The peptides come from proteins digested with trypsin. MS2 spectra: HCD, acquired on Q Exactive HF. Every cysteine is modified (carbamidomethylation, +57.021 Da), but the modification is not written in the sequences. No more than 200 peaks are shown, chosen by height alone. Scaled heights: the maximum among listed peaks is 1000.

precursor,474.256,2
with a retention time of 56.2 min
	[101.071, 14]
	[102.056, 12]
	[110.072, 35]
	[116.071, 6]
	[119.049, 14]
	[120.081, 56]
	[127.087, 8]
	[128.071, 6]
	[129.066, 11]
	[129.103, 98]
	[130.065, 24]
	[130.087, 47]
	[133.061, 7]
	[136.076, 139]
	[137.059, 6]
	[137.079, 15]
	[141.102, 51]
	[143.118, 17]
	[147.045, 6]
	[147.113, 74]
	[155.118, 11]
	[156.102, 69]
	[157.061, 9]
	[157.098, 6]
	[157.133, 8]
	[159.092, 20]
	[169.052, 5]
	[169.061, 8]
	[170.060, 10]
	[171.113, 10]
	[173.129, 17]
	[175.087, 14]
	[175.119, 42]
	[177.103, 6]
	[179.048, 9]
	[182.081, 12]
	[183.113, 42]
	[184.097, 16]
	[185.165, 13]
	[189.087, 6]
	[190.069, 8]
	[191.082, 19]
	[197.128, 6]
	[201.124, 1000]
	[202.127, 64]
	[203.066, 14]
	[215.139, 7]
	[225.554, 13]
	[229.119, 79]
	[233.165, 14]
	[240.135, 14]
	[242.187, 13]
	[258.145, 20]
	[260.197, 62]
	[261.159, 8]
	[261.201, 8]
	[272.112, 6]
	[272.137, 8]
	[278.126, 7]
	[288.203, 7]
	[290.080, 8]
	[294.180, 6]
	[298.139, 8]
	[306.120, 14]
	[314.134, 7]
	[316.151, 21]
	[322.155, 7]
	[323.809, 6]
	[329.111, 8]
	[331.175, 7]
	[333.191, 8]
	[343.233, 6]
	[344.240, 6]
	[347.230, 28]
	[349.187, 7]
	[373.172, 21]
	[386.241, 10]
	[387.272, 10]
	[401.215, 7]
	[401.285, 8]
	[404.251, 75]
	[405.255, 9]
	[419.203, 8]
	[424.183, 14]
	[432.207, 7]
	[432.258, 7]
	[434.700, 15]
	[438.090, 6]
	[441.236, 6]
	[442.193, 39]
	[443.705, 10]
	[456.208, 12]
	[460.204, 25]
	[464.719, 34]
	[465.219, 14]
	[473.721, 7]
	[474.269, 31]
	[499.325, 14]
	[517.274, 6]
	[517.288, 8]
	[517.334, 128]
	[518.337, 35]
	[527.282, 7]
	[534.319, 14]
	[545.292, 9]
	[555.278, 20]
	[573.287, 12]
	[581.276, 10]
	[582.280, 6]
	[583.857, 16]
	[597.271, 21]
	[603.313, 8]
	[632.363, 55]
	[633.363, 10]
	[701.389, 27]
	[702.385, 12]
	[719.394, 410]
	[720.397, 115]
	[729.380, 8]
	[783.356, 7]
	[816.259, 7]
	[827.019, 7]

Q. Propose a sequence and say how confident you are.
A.
#1 DISDLGSLK, 99%

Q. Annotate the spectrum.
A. 201.124 (a2), 719.394 (y7), 517.334 (y5), 720.397 (y7 isotope), 129.103 (y1-H2O), 229.119 (b2), 404.251 (y4), 147.113 (y1), 202.127 (a2 isotope), 260.197 (y2), 632.363 (y6), 130.087 (y1-NH3), 518.337 (y5 isotope), 347.230 (y3), 701.389 (y7-H2O), 373.172 (internal-SDLG), 316.151 (b3), 258.145 (internal-LGS), 143.118 (internal-LG-CO), 240.135 (internal-LGS-H2O), 499.325 (y5-H2O), 203.066 (internal-SD), 242.187 (y2-H2O), 633.363 (y6 isotope), 171.113 (internal-LG), 386.241 (y4-H2O), 405.255 (y4 isotope), 261.201 (y2 isotope), 298.139 (b3-H2O)

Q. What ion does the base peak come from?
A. The ion at m/z 201.124 is a2, corresponding to the first 2 residues (DI), charge 1+, minus CO.

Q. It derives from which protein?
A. Tagatose-6-phosphate ketose/aldose isomerase, putative (Mog1/PsbP/DUF1795-like photosystem II reaction center PsbP family protein) (At5g27390, A0A1P8BEU1, Arabidopsis thaliana), residues 151 to 159 (shared; other genes: 3).

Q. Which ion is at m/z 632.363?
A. mz=632.363; ion=y6; description=the last 6 residues (DLGSLK), charge 1+

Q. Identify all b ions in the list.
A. b2 and b3.